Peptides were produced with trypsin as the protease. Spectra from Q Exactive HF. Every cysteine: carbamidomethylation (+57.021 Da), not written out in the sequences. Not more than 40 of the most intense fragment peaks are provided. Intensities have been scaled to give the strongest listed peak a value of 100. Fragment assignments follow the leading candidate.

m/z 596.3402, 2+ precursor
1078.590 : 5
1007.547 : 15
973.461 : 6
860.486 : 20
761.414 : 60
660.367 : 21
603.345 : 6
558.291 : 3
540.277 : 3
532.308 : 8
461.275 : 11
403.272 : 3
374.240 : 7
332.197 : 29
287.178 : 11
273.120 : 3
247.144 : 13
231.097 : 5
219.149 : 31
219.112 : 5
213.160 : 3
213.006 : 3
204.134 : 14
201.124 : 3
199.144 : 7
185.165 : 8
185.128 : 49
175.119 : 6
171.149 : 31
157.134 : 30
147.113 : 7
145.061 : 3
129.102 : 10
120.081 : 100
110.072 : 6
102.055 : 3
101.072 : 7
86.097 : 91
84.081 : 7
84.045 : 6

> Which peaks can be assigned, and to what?
y1 147.11; y2 204.13; y4 374.24; y5 461.28; y7 603.35; y9 761.41; y10 860.49; y11 1007.55; y12 1078.59; b2 185.13; b3 332.20; b5 532.31; b7 660.37; y1-H2O 129.10; a2 157.13; int. SG 145.06; int. VT 201.12; int. AF 219.11; int. FV-CO 219.15; int. FV 247.14; K-NH3 immonium 84.08; L/I immonium 86.10; F immonium 120.08

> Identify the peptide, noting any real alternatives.
IAFVTGAASGIGK (very strong)

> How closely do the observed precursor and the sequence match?
We calculate m/z 596.3402, so the error is -0.1 ppm.

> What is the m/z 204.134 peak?
The signal at m/z 204.134 corresponds to y2, namely the last 2 residues (GK), charge 1+.

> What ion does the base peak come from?
The annotation at m/z 120.081 is F immonium, which stands for the immonium ion of phenylalanine.